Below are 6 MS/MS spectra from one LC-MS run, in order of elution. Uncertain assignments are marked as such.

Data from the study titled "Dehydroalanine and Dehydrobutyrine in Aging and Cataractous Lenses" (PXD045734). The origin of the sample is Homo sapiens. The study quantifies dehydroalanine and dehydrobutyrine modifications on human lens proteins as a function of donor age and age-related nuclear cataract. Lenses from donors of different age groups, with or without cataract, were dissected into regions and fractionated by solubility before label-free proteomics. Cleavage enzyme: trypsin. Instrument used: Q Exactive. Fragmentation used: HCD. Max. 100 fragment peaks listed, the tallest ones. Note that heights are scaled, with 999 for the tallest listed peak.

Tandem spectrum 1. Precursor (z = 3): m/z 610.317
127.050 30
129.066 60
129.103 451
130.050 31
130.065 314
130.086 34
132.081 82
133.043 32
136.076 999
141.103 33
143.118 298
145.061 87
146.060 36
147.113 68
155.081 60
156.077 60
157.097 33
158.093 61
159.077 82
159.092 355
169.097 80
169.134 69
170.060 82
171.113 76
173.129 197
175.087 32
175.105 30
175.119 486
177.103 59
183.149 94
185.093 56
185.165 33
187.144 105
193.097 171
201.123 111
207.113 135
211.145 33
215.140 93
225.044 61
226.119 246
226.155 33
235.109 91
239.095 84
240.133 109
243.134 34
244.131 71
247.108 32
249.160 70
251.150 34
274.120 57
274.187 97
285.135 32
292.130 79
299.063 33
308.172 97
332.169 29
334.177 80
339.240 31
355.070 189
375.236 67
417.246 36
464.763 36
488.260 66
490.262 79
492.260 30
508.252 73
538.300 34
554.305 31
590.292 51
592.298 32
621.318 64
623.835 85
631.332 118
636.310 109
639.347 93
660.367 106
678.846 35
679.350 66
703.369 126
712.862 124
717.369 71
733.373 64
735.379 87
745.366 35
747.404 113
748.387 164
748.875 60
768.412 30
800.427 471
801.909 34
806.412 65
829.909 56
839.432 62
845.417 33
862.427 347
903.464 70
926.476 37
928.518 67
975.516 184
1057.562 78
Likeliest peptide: GIYAYGFEKPSAIQQ[+0.9840]R (prob. 60%); alternatively GIYAYGFEKPSAIQ[+0.9840]QR (prob. 35%)
The site of the modification is ambiguous.
Measured neutral mass: 1827.929 Da
Explained peaks for the first candidate: 136.076 -> imm Y | 143.118 -> a_2 | 158.093 -> y_1-NH3 | 171.113 -> b_2 | 175.119 -> y_1 | 292.130 -> int(AYG) | 334.177 -> b_3 | 464.763 -> y_8(2+) | 631.332 -> y_11(2+) | 703.369 -> y_6 | 712.862 -> y_12(2+) | 748.387 -> y_13(2+) | 800.427 -> y_7 | 829.909 -> y_14(2+) | 928.518 -> y_8 | 1057.562 -> y_9

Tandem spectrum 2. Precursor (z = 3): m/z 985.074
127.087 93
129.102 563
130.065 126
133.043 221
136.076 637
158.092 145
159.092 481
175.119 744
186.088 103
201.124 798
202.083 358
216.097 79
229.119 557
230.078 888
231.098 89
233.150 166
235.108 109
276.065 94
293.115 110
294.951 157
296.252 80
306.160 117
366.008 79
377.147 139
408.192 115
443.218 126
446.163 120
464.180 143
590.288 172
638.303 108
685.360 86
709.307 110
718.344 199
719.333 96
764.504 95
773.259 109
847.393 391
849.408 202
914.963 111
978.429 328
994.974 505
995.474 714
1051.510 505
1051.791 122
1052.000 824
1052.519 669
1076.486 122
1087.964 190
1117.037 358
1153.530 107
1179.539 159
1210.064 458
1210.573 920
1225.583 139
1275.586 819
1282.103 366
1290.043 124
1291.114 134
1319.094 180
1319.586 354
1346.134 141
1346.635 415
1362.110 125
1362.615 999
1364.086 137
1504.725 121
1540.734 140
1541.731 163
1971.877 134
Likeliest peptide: [+57.0215]-GDFSGQMYETTEDC[+57.0215]PSIMEQFHMR (prob. 35%)
Measured neutral mass: 2952.200 Da
Explained peaks: 133.043 -> imm C(cam) | 136.076 -> imm Y | 158.092 -> y_1-NH3 | 175.119 -> y_1 | 202.083 -> a_2 | 230.078 -> b_2 | 306.160 -> y_2 | 377.147 -> b_3 | 443.218 -> y_3 | 446.163 -> b_4-H2O | 464.180 -> b_4 | 590.288 -> y_4 | 638.303 -> y_10(2+) | 709.307 -> y_11-H2O(2+) | 718.344 -> y_5 | 847.393 -> y_6 | 978.429 -> y_7

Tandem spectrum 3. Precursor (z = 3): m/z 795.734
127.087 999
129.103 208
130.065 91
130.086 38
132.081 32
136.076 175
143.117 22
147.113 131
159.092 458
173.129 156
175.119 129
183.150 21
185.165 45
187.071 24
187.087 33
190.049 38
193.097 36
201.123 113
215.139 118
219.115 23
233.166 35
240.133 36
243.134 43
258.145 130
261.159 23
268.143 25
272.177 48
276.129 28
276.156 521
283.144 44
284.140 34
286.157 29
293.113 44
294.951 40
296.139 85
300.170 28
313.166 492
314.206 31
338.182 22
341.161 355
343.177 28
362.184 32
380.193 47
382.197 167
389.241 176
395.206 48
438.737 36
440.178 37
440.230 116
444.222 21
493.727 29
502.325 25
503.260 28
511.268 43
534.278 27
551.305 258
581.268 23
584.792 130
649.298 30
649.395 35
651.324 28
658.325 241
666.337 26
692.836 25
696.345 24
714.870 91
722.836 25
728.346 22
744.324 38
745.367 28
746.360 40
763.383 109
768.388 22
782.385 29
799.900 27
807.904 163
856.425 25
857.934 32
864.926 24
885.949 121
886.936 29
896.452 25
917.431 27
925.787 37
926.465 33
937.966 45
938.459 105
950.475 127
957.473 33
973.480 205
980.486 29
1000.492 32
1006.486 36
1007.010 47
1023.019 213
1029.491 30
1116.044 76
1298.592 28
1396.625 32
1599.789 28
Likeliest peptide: GPWVAFEQSNFRGEMFILEK (prob. 99%)
PTMs: none
Backbone bonds with an ion: 10 of 19
Species: Homo sapiens
Measured neutral mass: 2384.180 Da
Order not shown by the fragments: G1-P2, F6-E7, Q8-M15
Explained peaks: 127.087 -> a_2 | 129.103 -> y_1-H2O | 130.086 -> y_1-NH3 | 147.113 -> y_1 | 159.092 -> imm W | 187.071 -> int(GE) | 215.139 -> int(LE-CO) | 219.115 -> int(AF) | 233.166 -> int(FI-CO) | 243.134 -> int(LE) | 258.145 -> y_2-H2O | 261.159 -> int(FI) | 276.156 -> y_2 | 284.140 -> int(PW) | 286.157 -> int(WV) | 313.166 -> a_3 | 341.161 -> b_3 | 389.241 -> y_3 | 440.230 -> b_4 | 502.325 -> y_4 | 511.268 -> b_5 | 649.395 -> y_5 | 799.900 -> y_13(2+) | 937.966 -> y_15(2+) | 973.480 -> y_16(2+) | 1023.019 -> y_17(2+) | 1116.044 -> y_18(2+)

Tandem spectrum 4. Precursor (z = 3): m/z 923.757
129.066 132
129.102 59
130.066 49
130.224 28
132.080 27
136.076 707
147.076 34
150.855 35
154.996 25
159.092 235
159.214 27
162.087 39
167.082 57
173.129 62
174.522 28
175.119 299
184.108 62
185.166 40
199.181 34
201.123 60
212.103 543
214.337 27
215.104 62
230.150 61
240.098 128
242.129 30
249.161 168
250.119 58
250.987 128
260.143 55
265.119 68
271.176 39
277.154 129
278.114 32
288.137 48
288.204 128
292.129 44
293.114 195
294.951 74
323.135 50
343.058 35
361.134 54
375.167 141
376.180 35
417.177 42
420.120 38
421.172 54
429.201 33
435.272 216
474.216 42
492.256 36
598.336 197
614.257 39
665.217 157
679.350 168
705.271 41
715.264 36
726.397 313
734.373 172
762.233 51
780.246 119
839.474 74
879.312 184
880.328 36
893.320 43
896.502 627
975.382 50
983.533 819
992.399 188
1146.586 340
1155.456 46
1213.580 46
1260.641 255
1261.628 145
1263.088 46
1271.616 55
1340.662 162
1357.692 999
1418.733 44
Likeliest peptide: none found
Measured neutral mass: 2768.249 Da

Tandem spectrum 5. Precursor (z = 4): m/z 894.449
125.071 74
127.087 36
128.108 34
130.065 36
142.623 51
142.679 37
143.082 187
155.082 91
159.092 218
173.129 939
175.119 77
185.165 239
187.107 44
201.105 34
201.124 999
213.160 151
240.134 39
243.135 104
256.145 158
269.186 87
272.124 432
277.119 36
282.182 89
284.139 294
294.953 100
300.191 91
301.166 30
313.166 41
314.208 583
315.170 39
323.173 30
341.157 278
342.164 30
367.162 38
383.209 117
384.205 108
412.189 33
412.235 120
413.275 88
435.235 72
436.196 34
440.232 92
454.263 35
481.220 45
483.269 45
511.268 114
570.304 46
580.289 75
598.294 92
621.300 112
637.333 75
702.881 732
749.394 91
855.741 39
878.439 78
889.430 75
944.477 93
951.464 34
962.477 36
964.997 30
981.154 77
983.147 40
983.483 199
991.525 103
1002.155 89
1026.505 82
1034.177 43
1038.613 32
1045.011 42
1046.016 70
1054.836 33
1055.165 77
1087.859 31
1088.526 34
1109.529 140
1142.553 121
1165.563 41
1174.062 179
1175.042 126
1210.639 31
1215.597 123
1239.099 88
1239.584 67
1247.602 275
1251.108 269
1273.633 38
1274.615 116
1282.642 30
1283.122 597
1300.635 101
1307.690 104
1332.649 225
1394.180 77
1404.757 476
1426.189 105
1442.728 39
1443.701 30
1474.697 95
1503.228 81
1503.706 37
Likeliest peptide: SIIVSAGPWVAFEQ[+0.9840]SNFRGEM[+15.9949]FILEKGEYPR (prob. 90%); alternatively SIIVSAGPWVAFEQSN[+0.9840]FRGEM[+15.9949]FILEKGEYPR (prob. 5%)
The site of the modification is ambiguous.
PTMs: deamidation on Q14 and oxidation on M21
Backbone bonds with an ion: 18 of 30
Species: Homo sapiens
Measured neutral mass: 3573.767 Da
Order not shown by the fragments: S1-I2, S5-A6, P8-W9, S15-N16, F17-I23, G27-E28, Y29-P30
Explained peaks for the first candidate: 127.087 -> int(GP-CO) | 155.082 -> int(GP) | 159.092 -> imm W | 173.129 -> a_2 | 175.119 -> y_1 | 185.165 -> int(IV-CO) | 187.107 -> int(VS) | 201.124 -> b_2 | 213.160 -> int(IV) | 243.135 -> int(LE) | 256.145 -> int(PW-CO) | 277.119 -> int(FE) | 282.182 -> int(IVS-H2O) | 284.139 -> int(PW) | 300.191 -> int(IVS) | 314.208 -> b_3 | 383.209 -> int(PWV) | 413.275 -> b_4 | 435.235 -> y_3 | 440.232 -> int(GPWV) | 621.300 -> y_5 | 749.394 -> y_6 | 855.741 -> y_21(3+) | 878.439 -> y_7 | 944.477 -> y_15(2+) | 983.147 -> y_24(3+) | 991.525 -> y_8 | 1002.155 -> y_25(3+) | 1045.011 -> y_17(2+) | 1054.836 -> y_27(3+) | 1055.165 -> y_27(3+) 13C | 1087.859 -> y_28(3+) | 1109.529 -> y_18(2+) | 1174.062 -> y_19(2+) | 1215.597 -> y_20-CH4SO(2+) | 1247.602 -> y_20(2+) | 1251.108 -> y_21-CH4SO(2+) | 1283.122 -> y_21(2+) | 1300.635 -> y_22-CH4SO(2+) | 1332.649 -> y_22(2+)

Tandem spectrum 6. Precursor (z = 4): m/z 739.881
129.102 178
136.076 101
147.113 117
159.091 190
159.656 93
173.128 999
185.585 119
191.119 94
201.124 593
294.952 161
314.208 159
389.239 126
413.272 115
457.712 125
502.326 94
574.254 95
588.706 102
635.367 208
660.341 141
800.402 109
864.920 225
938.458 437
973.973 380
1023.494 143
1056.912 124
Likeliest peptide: SIIVSAGPWVAFEQSN[+0.9840]FRGEMFILEK (prob. 45%); alternatively SIIVSAGPWVAFEQ[+0.9840]SNFRGEMFILEK (prob. 35%)
The site of the modification is ambiguous.
Species: Homo sapiens
Measured neutral mass: 2955.495 Da
Explained peaks for the first candidate: 129.102 -> y_1-H2O | 147.113 -> y_1 | 159.091 -> imm W | 173.128 -> a_2 | 201.124 -> b_2 | 314.208 -> b_3 | 389.239 -> y_3 | 413.272 -> b_4 | 502.326 -> y_4 | 800.402 -> y_13(2+) | 864.920 -> y_14(2+) | 938.458 -> y_15(2+) | 973.973 -> y_16(2+) | 1023.494 -> y_17(2+)